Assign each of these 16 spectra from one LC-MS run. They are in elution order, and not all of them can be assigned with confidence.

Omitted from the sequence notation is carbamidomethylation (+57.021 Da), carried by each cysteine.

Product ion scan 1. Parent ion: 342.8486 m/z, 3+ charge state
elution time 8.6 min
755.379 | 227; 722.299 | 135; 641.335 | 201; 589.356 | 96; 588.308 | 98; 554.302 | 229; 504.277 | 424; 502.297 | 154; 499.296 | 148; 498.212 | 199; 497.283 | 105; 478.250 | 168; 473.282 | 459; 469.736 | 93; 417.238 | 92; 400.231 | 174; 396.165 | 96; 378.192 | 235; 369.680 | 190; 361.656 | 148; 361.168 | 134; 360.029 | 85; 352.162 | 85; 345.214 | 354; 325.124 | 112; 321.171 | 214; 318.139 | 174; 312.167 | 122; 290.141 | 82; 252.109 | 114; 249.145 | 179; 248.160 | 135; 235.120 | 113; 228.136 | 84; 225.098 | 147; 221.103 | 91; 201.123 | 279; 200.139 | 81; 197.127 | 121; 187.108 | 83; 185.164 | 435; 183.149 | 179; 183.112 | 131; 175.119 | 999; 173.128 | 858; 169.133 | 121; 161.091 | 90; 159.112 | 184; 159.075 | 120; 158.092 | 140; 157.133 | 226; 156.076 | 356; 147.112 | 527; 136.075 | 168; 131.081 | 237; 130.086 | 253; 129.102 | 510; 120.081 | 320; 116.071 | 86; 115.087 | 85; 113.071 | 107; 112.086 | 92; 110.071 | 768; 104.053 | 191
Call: ASINHSLER (confidence 0.99)
PTMs: none | Precursor mass error: -1.4 ppm | Bonds covered: 6 of 8
Ion assignments: 175.119: y1; 110.071: imm(H); 504.277: y4; 131.081: a2; 378.192: y6²⁺; 755.379: y6; 321.171: y5²⁺; 641.335: y5; 369.680: y6-NH3²⁺; 478.250: y8²⁺; 158.092: y1-NH3; 312.167: y5-H2O²⁺; 159.075: b2; 469.736: y8-NH3²⁺; 112.086: imm(R-NH3)

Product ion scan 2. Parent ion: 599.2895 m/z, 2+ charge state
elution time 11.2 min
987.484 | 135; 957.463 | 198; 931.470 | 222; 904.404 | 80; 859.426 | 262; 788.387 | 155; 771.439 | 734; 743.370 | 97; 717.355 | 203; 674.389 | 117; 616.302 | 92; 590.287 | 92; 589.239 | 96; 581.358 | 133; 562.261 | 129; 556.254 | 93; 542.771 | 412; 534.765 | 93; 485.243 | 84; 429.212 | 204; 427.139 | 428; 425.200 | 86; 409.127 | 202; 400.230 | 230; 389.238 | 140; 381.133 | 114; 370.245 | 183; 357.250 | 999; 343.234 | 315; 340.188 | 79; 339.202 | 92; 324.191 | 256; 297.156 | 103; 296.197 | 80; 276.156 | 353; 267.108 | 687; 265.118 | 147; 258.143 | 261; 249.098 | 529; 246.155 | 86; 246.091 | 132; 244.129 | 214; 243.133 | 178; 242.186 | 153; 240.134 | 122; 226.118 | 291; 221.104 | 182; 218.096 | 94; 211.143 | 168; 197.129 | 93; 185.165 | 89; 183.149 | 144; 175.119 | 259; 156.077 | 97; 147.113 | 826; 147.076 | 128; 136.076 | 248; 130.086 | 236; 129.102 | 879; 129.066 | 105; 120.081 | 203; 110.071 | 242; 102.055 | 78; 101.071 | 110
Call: EHCPPAYPVK (confidence 0.99)
PTMs: only the fixed ones | Precursor mass error: -0.3 ppm | Bonds covered: 6 of 9
Ion assignments: 129.102: y1-H2O; 147.113: y1; 771.439: y7; 267.108: b2; 249.098: b2-H2O; 427.139: b3; 343.234: y3; 136.076: imm(Y); 110.071: imm(H); 130.086: y1-NH3; 931.470: y8; 429.212: internal PPAY; 409.127: b3-H2O; 674.389: y6; 534.765: y9²⁺; 590.287: p-H2O²⁺; 102.055: a1

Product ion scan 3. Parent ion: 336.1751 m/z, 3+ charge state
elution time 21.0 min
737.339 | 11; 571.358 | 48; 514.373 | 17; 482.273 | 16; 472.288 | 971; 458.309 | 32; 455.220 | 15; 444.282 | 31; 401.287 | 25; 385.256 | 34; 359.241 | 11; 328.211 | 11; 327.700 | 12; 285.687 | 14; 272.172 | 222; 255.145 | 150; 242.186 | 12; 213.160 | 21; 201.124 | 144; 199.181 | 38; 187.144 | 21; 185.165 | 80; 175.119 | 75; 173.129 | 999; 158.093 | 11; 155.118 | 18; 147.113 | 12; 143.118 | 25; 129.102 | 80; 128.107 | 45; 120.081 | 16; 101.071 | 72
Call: GLVDYFHR (confidence 0.65); alternatively SSSSSSVLPR (confidence 0.20)
Ion assignments, assuming the first: 175.119: y1; 143.118: a2; 120.081: imm(F); 242.186: a3; 158.093: y1-NH3; 737.339: y5

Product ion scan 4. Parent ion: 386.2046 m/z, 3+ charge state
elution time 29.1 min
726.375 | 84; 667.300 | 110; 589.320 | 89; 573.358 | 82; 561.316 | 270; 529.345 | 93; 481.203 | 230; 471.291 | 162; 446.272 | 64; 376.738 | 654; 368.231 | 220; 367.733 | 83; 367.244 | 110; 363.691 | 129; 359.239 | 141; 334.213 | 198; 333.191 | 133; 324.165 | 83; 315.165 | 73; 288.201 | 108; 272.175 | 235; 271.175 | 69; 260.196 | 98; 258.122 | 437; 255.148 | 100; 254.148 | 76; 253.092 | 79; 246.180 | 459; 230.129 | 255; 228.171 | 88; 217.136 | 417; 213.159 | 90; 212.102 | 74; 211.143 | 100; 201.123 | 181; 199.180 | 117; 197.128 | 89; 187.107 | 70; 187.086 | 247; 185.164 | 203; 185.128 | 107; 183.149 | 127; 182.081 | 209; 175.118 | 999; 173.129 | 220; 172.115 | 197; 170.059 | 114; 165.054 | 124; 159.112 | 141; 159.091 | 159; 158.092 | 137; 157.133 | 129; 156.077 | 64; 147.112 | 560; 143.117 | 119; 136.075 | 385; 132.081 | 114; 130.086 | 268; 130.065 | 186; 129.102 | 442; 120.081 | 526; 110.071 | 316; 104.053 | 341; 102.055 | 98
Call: MISVHDLDVK (confidence 0.90)
PTMs: none | Precursor mass error: -3.3 ppm | Bonds covered: 4 of 9
Ion assignments: 147.112: y1; 246.180: y2; 129.102: y1-H2O; 217.136: a2; 104.053: imm(M); 110.071: imm(H); 130.086: y1-NH3; 481.203: internal HDLD; 363.691: y6²⁺; 589.320: y5; 228.171: y2-H2O; 726.375: y6; 324.165: internal SVH

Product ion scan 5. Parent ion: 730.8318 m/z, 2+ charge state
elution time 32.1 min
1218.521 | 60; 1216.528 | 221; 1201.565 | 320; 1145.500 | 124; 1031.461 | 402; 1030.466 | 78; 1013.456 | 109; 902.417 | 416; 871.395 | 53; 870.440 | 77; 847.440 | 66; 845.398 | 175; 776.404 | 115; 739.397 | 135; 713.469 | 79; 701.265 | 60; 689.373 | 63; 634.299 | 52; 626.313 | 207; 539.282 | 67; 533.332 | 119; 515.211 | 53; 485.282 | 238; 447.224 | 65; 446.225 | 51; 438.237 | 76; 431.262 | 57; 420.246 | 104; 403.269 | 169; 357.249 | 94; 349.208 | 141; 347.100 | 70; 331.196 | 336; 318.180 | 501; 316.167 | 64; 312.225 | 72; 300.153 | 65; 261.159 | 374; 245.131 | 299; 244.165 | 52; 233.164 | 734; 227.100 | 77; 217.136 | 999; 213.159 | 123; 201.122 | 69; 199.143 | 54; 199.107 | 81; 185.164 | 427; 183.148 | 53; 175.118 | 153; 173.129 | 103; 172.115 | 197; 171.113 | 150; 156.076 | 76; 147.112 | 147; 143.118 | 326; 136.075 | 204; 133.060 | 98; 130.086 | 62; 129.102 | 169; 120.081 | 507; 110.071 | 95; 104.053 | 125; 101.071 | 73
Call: MIADCMISTGYAK (confidence 0.99)
PTMs: only the fixed ones | Precursor mass error: -1.3 ppm | Bonds covered: 9 of 12
Ion assignments: 217.136: a2; 245.131: b2; 1216.528: y11; 626.313: y6; 136.075: imm(Y); 129.102: y1-H2O; 147.112: y1; 739.397: y7; 104.053: imm(M); 1145.500: y10; 1030.466: y9; 870.440: y8; 438.237: y4; 347.100: internal ADC; 201.122: y2-NH3; 539.282: y5; 300.153: internal IAD; 316.167: b3; 130.086: y1-NH3

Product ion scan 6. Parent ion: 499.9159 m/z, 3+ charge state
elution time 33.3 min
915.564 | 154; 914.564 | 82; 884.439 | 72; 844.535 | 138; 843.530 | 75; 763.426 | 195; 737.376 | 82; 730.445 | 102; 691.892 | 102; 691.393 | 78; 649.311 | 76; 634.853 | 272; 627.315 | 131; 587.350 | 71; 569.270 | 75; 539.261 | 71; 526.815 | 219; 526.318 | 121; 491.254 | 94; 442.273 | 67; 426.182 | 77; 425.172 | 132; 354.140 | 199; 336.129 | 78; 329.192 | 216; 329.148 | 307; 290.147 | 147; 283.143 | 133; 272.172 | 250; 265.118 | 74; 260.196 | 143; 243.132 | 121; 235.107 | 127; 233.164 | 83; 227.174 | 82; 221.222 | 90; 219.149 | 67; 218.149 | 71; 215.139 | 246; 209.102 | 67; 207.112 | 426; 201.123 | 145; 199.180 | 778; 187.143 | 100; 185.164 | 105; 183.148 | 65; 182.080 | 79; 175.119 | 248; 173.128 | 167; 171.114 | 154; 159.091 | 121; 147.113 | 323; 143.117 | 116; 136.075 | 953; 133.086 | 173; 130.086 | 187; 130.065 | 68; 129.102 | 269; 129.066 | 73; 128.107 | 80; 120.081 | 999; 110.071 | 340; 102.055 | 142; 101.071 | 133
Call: VTWVEHIEVDDR (confidence 0.90)
PTMs: none | Precursor mass error: -0.1 ppm | Bonds covered: 3 of 11
Ion assignments: 110.071: imm(H); 175.119: y1; 173.128: a2; 290.147: y2; 201.123: b2; 102.055: imm(E); 159.091: imm(W); 649.311: y10²⁺

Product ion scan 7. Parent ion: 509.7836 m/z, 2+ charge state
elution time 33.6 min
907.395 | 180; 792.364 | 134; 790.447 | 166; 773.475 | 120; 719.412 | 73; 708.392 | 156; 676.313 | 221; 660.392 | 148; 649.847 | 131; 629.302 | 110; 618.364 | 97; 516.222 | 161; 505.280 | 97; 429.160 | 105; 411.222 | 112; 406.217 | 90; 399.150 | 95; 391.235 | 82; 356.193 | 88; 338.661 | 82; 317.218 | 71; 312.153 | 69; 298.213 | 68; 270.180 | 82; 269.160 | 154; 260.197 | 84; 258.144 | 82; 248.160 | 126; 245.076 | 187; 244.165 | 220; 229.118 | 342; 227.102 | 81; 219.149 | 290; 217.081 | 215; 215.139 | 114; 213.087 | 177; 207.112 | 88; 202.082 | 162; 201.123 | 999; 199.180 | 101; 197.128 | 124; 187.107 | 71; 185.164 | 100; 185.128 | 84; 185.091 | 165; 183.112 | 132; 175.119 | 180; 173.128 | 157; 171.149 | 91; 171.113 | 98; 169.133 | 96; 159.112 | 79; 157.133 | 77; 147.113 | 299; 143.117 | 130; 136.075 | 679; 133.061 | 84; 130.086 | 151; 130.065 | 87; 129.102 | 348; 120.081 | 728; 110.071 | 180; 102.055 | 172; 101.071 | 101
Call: DIATIVMQK (confidence 0.99)
PTMs: none | Precursor mass error: -0.2 ppm | Bonds covered: 5 of 8
Ion assignments: 201.123: a2; 129.102: y1-H2O; 229.118: b2; 147.113: y1; 790.447: y7; 130.086: y1-NH3; 101.071: imm(Q); 505.280: y4; 618.364: y5; 258.144: y2-NH3; 719.412: y6

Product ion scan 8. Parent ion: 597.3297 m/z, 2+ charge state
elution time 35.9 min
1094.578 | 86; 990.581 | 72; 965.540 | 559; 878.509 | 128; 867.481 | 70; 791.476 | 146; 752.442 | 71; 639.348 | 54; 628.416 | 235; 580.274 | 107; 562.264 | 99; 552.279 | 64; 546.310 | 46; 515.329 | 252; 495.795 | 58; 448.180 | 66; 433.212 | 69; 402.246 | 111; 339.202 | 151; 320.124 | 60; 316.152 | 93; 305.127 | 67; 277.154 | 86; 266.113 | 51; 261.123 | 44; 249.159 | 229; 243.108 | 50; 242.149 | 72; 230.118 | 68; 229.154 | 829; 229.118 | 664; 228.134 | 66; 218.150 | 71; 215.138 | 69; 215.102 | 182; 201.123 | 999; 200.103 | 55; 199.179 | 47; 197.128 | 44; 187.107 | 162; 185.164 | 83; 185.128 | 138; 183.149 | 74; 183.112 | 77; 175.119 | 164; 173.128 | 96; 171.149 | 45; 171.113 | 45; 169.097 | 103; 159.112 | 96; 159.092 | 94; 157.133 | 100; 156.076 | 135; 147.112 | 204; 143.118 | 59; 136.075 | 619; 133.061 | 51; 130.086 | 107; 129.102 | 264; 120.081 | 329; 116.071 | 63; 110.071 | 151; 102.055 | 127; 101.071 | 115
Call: VESSYIINLR (confidence 0.99)
PTMs: none | Precursor mass error: -0.3 ppm | Bonds covered: 8 of 9
Ion assignments: 201.123: a2; 229.118: b2; 136.075: imm(Y); 965.540: y8; 515.329: y4; 628.416: y5; 249.159: internal YI-CO; 175.119: y1; 791.476: y6; 878.509: y7; 102.055: imm(E); 402.246: y3; 316.152: b3; 1094.578: y9; 277.154: internal YI; 230.118: b2 iso1; 228.134: internal IN

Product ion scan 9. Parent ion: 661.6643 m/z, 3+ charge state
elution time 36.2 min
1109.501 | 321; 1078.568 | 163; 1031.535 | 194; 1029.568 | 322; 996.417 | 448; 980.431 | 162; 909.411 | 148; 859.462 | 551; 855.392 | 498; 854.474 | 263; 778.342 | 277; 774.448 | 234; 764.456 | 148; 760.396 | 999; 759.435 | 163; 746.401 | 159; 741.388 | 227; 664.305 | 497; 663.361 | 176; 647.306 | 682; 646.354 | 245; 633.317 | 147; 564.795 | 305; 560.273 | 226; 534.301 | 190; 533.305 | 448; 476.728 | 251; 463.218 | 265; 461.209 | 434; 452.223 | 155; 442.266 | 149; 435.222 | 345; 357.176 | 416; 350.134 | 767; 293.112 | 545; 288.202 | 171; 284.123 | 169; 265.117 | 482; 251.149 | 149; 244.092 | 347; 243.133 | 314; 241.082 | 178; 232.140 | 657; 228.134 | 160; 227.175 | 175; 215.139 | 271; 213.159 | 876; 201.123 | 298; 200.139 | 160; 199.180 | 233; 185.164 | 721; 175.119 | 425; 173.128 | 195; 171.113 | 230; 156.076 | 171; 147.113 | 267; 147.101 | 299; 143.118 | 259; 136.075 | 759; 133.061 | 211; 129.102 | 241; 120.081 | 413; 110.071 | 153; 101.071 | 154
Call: SQYHPELPPCLQGTTVR (confidence 0.90)
PTMs: only the fixed ones | Precursor mass error: +1.5 ppm | Bonds covered: 5 of 16
Ion assignments: 136.075: imm(Y); 855.392: b7; 533.305: y5; 175.119: y1; 564.795: y10²⁺; 476.728: b8²⁺; 774.448: y7; 1031.535: y9; 101.071: imm(Q); 110.071: imm(H)

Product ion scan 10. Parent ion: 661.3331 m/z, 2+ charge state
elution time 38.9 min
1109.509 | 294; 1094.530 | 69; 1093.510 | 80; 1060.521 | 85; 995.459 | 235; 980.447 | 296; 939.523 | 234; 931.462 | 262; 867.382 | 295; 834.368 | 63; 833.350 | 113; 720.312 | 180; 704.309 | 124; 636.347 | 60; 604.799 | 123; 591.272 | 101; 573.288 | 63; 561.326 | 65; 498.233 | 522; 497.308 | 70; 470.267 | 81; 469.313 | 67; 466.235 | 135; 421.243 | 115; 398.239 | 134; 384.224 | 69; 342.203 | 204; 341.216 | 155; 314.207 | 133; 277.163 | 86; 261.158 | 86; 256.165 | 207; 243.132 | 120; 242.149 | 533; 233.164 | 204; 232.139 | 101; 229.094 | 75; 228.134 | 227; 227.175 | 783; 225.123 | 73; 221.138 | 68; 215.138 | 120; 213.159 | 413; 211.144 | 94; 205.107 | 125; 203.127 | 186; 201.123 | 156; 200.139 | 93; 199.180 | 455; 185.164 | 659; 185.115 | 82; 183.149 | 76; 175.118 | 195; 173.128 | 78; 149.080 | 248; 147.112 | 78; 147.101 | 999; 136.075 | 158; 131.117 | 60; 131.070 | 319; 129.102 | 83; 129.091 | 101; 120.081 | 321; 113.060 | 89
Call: VIELFEETEGR (confidence 0.99)
PTMs: none | Precursor mass error: -3.4 ppm | Bonds covered: 7 of 10
Ion assignments: 185.164: a2; 213.159: b2; 120.081: imm(F); 867.382: y7; 1109.509: y9; 342.203: b3; 175.118: y1; 720.312: y6; 314.207: a3; 591.272: y5; 232.139: y2

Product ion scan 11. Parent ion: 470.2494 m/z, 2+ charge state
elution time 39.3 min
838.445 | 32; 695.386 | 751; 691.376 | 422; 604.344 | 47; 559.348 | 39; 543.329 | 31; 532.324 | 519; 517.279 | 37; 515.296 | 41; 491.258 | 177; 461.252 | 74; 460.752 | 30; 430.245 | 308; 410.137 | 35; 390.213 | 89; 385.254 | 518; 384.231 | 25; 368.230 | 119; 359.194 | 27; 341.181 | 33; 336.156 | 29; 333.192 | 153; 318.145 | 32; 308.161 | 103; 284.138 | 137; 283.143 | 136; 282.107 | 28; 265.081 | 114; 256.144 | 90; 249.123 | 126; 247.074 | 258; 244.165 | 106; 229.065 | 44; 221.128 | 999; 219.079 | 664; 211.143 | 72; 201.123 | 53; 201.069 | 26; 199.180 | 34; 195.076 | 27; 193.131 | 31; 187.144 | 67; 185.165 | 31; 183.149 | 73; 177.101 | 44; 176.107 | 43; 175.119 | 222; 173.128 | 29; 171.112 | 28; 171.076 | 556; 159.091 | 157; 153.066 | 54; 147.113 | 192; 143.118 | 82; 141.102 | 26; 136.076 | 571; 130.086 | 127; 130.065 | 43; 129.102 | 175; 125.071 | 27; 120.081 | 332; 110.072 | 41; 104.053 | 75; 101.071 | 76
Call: TFSLTGWK (confidence 0.99)
PTMs: none | Precursor mass error: -2.0 ppm | Bonds covered: 7 of 7
Ion assignments: 221.128: a2; 691.376: y6; 120.081: imm(F); 147.113: y1; 491.258: y4; 129.102: y1-H2O; 159.091: imm(W); 333.192: y2; 130.086: y1-NH3; 249.123: b2; 308.161: a3; 390.213: y3; 604.344: y5; 838.445: y7; 318.145: b3-H2O; 336.156: b3; 359.194: internal SLTG

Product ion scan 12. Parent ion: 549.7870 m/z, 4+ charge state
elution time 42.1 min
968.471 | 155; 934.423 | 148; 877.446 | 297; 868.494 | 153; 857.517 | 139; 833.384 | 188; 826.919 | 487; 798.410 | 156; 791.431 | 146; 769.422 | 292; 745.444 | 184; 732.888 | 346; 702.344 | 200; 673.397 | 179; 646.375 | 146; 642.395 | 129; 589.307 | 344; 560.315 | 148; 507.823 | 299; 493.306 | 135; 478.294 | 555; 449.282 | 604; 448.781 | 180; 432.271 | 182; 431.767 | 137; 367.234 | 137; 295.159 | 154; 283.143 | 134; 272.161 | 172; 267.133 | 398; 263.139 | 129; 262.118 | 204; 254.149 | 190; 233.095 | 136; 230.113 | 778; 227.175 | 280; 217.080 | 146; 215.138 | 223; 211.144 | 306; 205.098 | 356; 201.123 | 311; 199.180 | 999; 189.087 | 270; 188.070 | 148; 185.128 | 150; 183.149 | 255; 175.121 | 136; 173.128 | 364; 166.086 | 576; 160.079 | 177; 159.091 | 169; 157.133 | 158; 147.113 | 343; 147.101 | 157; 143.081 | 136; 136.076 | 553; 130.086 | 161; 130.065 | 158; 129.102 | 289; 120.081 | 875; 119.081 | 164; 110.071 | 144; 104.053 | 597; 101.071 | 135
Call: LLDTTGMSLLRPDGHPGPYR (confidence 0.90)
PTMs: none | Precursor mass error: +1.4 ppm | Bonds covered: 7 of 19
Ion assignments: 199.180: a2; 104.053: imm(M); 136.076: imm(Y); 826.919: y15²⁺; 732.888: y13²⁺; 589.307: y5; 877.446: y16²⁺; 227.175: b2; 798.410: y14²⁺; 295.159: y5²⁺; 110.071: imm(H); 175.121: y1

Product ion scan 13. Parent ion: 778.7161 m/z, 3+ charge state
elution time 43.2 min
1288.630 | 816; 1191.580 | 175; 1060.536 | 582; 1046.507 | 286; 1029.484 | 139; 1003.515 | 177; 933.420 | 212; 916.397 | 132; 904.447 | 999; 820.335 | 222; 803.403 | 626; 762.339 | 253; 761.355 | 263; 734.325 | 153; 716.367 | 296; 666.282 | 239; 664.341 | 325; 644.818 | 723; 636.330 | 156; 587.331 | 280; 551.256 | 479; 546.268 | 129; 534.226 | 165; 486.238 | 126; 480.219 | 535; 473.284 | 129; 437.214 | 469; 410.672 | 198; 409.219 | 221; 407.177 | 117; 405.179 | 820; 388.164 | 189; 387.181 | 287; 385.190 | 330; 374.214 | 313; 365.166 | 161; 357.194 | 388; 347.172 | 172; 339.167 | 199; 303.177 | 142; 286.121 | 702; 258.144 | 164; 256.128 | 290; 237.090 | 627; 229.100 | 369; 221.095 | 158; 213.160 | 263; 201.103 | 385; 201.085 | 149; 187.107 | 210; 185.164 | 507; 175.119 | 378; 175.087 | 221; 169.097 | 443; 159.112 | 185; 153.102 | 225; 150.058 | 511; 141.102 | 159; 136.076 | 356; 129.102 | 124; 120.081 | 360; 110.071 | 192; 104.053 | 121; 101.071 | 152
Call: FAQAQNCLLPMGVTSENVAQR (confidence 0.99)
PTMs: only the fixed ones | Precursor mass error: +0.4 ppm | Bonds covered: 16 of 20
Ion assignments: 904.447: y8; 1288.630: y12; 644.818: y12²⁺; 286.121: internal PMG; 803.403: y7; 1060.536: y10; 201.103: b2-H2O; 175.119: y1; 229.100: internal PM; 120.081: imm(F); 385.190: internal PMGV; 374.214: y3; 716.367: y6; 1046.507: b9; 587.331: y5; 820.335: b7; 933.420: b8; 388.164: internal NCL; 1003.515: y9; 1191.580: y11; 347.172: b3; 258.144: internal GVT; 101.071: imm(Q); 303.177: y2; 1029.484: b9-NH3; 916.397: b8-NH3; 473.284: y4; 546.268: b5; 486.238: internal PMGVT; 104.053: imm(M)

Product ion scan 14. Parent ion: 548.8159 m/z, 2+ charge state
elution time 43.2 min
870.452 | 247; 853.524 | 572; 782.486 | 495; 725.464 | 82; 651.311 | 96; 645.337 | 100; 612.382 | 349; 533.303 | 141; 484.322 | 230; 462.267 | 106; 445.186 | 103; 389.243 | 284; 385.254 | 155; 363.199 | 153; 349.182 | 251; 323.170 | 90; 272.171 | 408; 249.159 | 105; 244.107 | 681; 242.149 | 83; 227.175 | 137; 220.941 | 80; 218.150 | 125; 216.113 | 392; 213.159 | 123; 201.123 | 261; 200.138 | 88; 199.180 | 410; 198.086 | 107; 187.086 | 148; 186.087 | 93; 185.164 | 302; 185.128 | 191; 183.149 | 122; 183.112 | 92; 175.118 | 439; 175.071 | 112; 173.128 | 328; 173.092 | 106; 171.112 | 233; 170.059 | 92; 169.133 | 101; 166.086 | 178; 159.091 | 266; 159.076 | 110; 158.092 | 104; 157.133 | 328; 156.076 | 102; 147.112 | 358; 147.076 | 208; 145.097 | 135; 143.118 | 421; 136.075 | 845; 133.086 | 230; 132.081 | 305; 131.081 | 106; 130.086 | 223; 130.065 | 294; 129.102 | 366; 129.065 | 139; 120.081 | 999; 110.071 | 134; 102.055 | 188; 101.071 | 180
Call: GWAGLQVIPR (confidence 0.99)
PTMs: none | Precursor mass error: -1.5 ppm | Bonds covered: 8 of 9
Ion assignments: 244.107: b2; 853.524: y8; 782.486: y7; 175.118: y1; 272.171: y2; 216.113: a2; 612.382: y5; 159.091: imm(W); 484.322: y4; 101.071: imm(Q); 385.254: y3; 158.092: y1-NH3; 242.149: internal AGL; 725.464: y6

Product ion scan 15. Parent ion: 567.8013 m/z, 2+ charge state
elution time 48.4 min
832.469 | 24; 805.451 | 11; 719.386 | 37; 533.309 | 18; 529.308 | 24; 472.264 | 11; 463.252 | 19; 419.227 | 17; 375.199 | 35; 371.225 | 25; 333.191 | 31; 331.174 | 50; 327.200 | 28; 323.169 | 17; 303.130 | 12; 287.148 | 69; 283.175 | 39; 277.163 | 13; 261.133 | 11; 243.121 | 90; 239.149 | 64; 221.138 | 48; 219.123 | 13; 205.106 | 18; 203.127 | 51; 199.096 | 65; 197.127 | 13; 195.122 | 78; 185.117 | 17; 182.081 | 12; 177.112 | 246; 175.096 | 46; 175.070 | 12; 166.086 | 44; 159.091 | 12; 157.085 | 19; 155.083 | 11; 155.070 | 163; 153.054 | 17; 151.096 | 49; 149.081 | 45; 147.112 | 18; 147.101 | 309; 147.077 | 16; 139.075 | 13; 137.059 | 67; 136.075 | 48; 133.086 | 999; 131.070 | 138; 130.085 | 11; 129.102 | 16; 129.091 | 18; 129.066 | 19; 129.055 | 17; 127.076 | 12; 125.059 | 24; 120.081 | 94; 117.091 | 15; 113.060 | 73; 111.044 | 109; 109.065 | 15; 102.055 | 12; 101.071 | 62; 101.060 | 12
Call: SSQLWSIWK (confidence 0.90)
PTMs: none | Precursor mass error: +1.0 ppm | Bonds covered: 6 of 8
Ion assignments: 101.071: imm(Q); 719.386: y5; 333.191: y2; 832.469: y6; 147.112: y1; 533.309: y4; 147.077: a2; 129.102: y1-H2O; 159.091: imm(W); 175.070: b2; 303.130: b3; 130.085: y1-NH3

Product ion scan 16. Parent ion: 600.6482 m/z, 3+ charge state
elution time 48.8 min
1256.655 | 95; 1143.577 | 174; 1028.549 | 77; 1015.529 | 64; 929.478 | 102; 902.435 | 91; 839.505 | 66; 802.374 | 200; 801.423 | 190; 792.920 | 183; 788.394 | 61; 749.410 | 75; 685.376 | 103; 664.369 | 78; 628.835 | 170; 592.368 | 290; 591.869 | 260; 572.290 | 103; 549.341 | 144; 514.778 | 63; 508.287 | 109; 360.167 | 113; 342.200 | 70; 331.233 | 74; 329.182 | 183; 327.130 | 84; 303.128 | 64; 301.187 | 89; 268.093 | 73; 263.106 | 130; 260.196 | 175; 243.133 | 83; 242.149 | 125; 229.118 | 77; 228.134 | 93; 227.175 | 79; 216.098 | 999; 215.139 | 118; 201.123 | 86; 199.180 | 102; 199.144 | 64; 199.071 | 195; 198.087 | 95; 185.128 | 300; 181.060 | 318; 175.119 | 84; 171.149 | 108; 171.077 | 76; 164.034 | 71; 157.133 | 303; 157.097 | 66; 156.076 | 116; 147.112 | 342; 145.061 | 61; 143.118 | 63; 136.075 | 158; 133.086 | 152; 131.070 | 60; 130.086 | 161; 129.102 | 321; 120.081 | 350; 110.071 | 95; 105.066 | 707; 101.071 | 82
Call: SQSGALLDVQHDFAALK (confidence 0.99)
PTMs: none | Precursor mass error: +0.8 ppm | Bonds covered: 13 of 16
Ion assignments: 216.098: b2; 120.081: imm(F); 147.112: y1; 129.102: y1-H2O; 157.133: internal AL-CO; 185.128: internal AL; 199.071: b2-NH3; 801.423: y7; 792.920: y15²⁺; 329.182: internal SGAL; 260.196: y2; 1143.577: y10; 628.835: y11²⁺; 130.086: y1-NH3; 549.341: y5; 242.149: internal GAL; 572.290: y10²⁺; 685.376: y12²⁺; 929.478: y8; 199.180: internal LL-CO; 1256.655: y11; 198.087: b2-H2O; 110.071: imm(H); 228.134: internal VQ; 201.123: internal LD-CO; 101.071: imm(Q); 227.175: internal LL; 664.369: y6; 1028.549: y9; 229.118: internal LD; 749.410: y14²⁺; 331.233: y3; 342.200: internal LLD; 303.128: b3; 514.778: y9²⁺; 145.061: internal SG

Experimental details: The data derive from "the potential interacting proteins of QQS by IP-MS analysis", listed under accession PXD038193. Species sampled: Arabidopsis thaliana. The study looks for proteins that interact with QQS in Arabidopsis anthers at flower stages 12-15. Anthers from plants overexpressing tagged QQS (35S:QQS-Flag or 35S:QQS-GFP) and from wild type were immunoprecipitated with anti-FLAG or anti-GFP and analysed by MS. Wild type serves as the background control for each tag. Sample conditions: material: anthers; time: flower stage 12-15; genotype: QQS overexpression (35S:QQS-GFP); extract: anti-GFP immunoprecipitation. Digested with trypsin. Note that the data were acquired on LTQ with HCD fragmentation.